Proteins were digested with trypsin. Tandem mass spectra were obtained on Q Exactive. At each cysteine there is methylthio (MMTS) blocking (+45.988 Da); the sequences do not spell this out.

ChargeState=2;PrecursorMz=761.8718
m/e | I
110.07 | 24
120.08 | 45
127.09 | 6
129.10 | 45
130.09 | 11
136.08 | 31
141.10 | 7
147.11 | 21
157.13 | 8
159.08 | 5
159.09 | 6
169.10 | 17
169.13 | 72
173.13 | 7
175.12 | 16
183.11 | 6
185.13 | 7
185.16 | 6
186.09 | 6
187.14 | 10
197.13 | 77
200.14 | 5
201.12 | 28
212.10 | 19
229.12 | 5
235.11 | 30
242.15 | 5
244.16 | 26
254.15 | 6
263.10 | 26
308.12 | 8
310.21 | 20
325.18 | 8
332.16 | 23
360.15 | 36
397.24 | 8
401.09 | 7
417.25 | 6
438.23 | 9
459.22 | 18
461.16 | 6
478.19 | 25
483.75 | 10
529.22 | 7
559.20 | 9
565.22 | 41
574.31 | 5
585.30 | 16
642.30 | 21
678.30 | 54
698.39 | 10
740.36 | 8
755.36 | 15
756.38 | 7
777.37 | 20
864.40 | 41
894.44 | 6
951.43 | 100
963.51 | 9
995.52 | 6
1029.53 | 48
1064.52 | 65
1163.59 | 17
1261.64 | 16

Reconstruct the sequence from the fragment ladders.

With a charge of 2+, the precursor at m/z 761.8718 amounts to 1521.729 Da as a neutral molecule.

y ladder from the C-terminus, baseline water + proton = 19.018:
y1 175.12: +156.10 = R
y(n) 478.19: +303.07 = a gap that this step does not resolve
y(n) 565.22: +87.03 = S
y(n) 678.30: +113.08 = L/I
y(n) 777.37: +99.07 = V
y(n) 864.40: +87.03 = S
y(n) 951.43: +87.03 = S
y(n) 1064.52: +113.09 = L/I
y(n) 1163.59: +99.07 = V
Step from the last y ion to MH+: 359.15 = a gap that this step does not resolve

With a proton (1.007) as the starting point, the b ladder from the N-terminus reads:
b2 263.10: +262.09 = a gap, perhaps C(+45.99) + L/I, or D + F, or M + M
b3 360.15: +97.05 = P
b4 459.22: +99.07 = V

These steps get as far as [262.09 Da]PVLSSVLS[303.07 Da]R, leaving the gaps open. I and L are not distinguished.

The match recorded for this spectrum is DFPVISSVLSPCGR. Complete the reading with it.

- DF: calculated 262.095, observed 262.09
- PC(+45.99)G: calculated 303.071, observed 303.07
Calculated mass 1521.732 Da; observed 1521.729 Da.

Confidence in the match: firm, 99%
Annotation:
mz,ion
175.12,y1
478.19,y4
565.22,y5
678.30,y6
777.37,y7
864.40,y8
951.43,y9
1064.52,y10
1163.59,y11
263.10,b2
360.15,b3
459.22,b4
461.16,y4-NH3
235.11,a2
332.16,a3
169.13,int. PV-CO
173.13,int. IS-CO
183.11,int. IS-H2O
197.13,int. PV
201.12,int. IS
310.21,int. PVI
397.24,int. PVIS
120.08,imm. F